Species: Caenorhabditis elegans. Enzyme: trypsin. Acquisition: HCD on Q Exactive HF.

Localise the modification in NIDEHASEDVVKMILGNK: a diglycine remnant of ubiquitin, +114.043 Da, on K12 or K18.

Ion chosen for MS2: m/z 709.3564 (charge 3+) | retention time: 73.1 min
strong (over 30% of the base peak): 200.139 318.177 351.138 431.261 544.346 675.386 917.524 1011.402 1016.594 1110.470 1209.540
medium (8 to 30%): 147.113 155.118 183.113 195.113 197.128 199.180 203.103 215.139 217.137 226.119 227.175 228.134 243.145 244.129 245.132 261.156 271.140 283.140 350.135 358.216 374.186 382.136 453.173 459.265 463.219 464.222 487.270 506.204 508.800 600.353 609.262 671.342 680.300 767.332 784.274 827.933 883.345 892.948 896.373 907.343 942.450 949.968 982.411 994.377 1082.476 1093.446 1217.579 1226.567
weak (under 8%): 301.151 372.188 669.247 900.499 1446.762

The modification lies on K12, hence NIDEHASEDVVK[GG]MILGNK. Modification at K12 explains y3 at 318.177, y4 at 431.261 and y6 at 675.386; modification at K18 does not.

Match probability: 99%
Assignments:
y1: 147.113
y2: 261.156
y3: 318.177
y4: 431.261
y5: 544.346
y6: 675.386
y7: 917.524
y7^2: 459.265
y8: 1016.594
y8^2: 508.800
y12: 1446.762
y14^2: 827.933
y16^2: 949.968
y17^3: 671.342
b2: 228.134
b5: 609.262
b6: 680.300
b7: 767.332
b8: 896.373
b9: 1011.402
b9^2: 506.204
b10: 1110.470
b11: 1209.540
y2-H2O: 243.145
y2-NH3: 244.129
y3-NH3: 301.151
y7-NH3: 900.499
b9-NH3: 994.377
b10-NH3: 1093.446
a2: 200.139
a10: 1082.476
int. IL-CO: 199.180
int. MI-CO: 217.137
int. IL: 227.175
int. MI: 245.132
int. MIL: 358.216
int. K[GG]M: 374.186
int. DEH: 382.136
int. DEHA: 453.173
int. K[GG]MI: 487.270
int. K[GG]MIL: 600.353